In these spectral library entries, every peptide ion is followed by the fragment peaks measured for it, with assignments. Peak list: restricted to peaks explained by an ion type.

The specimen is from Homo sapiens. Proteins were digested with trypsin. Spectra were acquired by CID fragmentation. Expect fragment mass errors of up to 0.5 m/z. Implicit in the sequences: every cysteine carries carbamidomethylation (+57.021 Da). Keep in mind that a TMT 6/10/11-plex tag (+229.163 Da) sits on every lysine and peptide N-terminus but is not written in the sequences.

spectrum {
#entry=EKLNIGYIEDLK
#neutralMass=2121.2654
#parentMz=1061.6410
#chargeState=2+
376.3  143 = y1
489.4  812 = y2
490.4  108 = y2 13C
604.5  113 = y3
716.5  162 = b2
733.4  117 = y4
817.6  297 = b10^2+
829.5  160 = b3 or y5-17
846.6  156 = y5
873.8  77 = y11-18^2+
882.6  472 = y11^2+
943.6  359 = b4
944.7  162 = b4 13C
1009.8  107 = y6
1028.7  202 = a5
1053.0  283 = precursor-18^2+
1066.7  90 = y7
1113.8  127 = b6
1179.8  110 = y8
1180.8  73 = y8 13C
1248.9  127 = a7
1276.8  271 = b7
1277.7  103 = b7 13C
1293.9  180 = y9
1294.8  69 = y9 13C
1389.9  180 = b8
1391.0  80 = b8 13C
1406.9  182 = y10
1407.9  86 = y10 13C
1519.0  291 = b9
1520.0  155 = b9 13C
1634.0  999 = b10
1635.0  526 = b10 13C
1747.2  157 = b11 or y11-17
1764.2  52 = y11
}
Conf.: 0.99

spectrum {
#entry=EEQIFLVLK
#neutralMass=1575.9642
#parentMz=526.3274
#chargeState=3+
376.4  713 = y1
377.4  119 = y1 13C
486.4  169 = b6-18^2+
489.5  606 = y2
490.5  188 = y2 13C
495.3  756 = b6^2+
520.4  643 = precursor-18^3+
535.9  422 = b7-18^2+
544.7  641 = b7^2+
588.5  320 = y3
589.5  126 = y3 13C
592.5  396 = b8-18^2+
601.5  999 = b8^2+
}
Conf.: 0.85

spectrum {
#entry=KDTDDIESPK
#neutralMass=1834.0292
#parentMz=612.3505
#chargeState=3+
351.9  227 = b2^2+
376.4  135 = y1
473.3  181 = y2
517.5  999 = b5^2+
560.4  164 = y3
574.0  153 = b6^2+
587.4  356 = b1
606.6  301 = precursor-18^3+
638.5  226 = b7^2+
681.9  90 = b8^2+
689.4  155 = y4
802.5  322 = y5
917.6  113 = y6
}
Conf.: 0.99